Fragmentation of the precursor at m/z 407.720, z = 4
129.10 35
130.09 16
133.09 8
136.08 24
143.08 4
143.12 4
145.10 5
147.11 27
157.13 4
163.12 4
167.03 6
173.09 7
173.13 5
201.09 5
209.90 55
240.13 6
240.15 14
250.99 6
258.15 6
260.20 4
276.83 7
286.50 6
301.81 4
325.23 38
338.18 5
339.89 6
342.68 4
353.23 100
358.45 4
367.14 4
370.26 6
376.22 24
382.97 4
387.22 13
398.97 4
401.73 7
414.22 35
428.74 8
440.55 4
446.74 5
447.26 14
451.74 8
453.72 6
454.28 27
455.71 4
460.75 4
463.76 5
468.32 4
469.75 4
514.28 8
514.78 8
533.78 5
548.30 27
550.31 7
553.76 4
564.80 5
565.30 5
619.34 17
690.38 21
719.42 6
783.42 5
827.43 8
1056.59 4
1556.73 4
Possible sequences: {"[+26.0157]-RGLM[+15.9949]TTVHAATATQK": 0.85}
Organism: Cupriavidus necator
Measured neutral mass: 1626.851 Da
Stretches of unproven order: R1-G2, T13-Q14
Interpreted peaks: 147.11: y1, 376.22: y3, 447.26: y4, 548.30: y5, 619.34: y6, 690.38: y7, 827.43: y8, 414.22: y8++, 463.76: y9++, 514.28: y10++, 564.80: y11++, 240.15: b2, 353.23: b3, 469.75: b8++, 129.10: y1-H2O, 130.09: y1-NH3, 258.15: y2-NH3, 342.68: b6-H2O++, 783.42: b7-H2O, 460.75: b8-H2O++, 325.23: a3, 143.08: internal AA, 145.10: internal AT-CO, 173.09: internal AT, 338.18: internal TVH, 514.78: y10++ M+1, 565.30: y11++ M+1

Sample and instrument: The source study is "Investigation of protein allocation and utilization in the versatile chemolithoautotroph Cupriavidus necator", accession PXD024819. Organism(s): Cupriavidus necator H16. Sample details: strain: H16 (DSM 428); genome: GCA_000009285.2; material: whole cells; setting: chemostat steady state; medium: minimal medium, ammonium limitation (fructose carbon source); dilution rate: 0.20 per hour. Protease used: trypsin. Tandem mass spectra were obtained on Q Exactive HF by means of HCD fragmentation.